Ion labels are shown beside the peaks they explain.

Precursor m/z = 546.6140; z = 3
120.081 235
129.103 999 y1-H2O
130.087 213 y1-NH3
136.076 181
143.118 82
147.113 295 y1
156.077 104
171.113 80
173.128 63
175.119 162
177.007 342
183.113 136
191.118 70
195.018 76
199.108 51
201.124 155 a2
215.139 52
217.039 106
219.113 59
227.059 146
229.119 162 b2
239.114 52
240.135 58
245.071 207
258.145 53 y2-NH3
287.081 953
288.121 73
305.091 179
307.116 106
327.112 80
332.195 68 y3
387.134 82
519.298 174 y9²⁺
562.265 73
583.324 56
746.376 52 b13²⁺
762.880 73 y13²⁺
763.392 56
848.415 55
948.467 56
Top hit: LDEQDHRLEGLGQK
Assignment confidence: 0.90
Alternative assignments: -
Modifications: none; Molecular formula: C68H112N22O25; Calculated monoisotopic mass: 1636.8169 Da; Precursor mass error: +2.0 ppm; Matched intensity: 36%; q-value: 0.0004; Protein's organism: Nitrospira moscoviensis; Neutral mass: 1636.820 Da; Order not fixed by the main ion series: E3-D5, H6-L11, G12-Q13

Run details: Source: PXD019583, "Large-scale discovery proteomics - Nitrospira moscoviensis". This one is from Nitrospira moscoviensis. Experimental condition: strain: M-1; genome: NZ_CP011801.1; material: cells; medium: NOB mineral salts medium with nitrite; setting: membrane bioreactor, steady state; extract: membrane protein fraction (DDM solubilised). Digestion enzyme: trypsin. Data acquired on Q Exactive.